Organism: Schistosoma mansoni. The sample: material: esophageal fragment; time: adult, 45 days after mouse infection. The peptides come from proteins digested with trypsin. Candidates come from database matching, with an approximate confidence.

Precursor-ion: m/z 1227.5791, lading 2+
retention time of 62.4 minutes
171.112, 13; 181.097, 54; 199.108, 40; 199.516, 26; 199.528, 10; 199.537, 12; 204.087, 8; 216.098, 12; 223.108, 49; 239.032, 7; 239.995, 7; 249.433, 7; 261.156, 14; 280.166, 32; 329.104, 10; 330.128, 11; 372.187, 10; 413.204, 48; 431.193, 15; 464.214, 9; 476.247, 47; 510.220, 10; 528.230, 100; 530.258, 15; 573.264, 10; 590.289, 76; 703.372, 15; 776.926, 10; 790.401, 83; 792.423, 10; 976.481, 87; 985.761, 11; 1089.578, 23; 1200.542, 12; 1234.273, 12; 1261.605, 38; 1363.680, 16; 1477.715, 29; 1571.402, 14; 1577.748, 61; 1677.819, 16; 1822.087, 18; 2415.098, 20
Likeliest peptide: SYPTVDDVTNTGDIWSLNSQNK
Probability: 90%
Modifications: none
Chemical formula: C105H160N28O40
Protein: Uncharacterized protein (A0A3Q0KKE5)
Organism: Schistosoma mansoni
Precursor neutral mass: 2453.144 Da
Order taken from the database: S1-V8, T9-T11, G12-D13, S19-Q20, N21-K22
Labelled peaks: int. PT-CO (171.112); int. PT-H2O (181.097); int. PT (199.108); int. TN (216.098); a2 (223.108); y2 (261.156); int. VDD (330.128); y3-NH3 (372.187); int. PTVD (413.204); b4-H2O (431.193); y4 (476.247); int. PTVDD (528.230); b5-H2O (530.258); y5-NH3 (573.264); y5 (590.289); y6 (703.372); y7 (790.401); y8 (976.481); y9 (1089.578); y11 (1261.605); y14 (1577.748)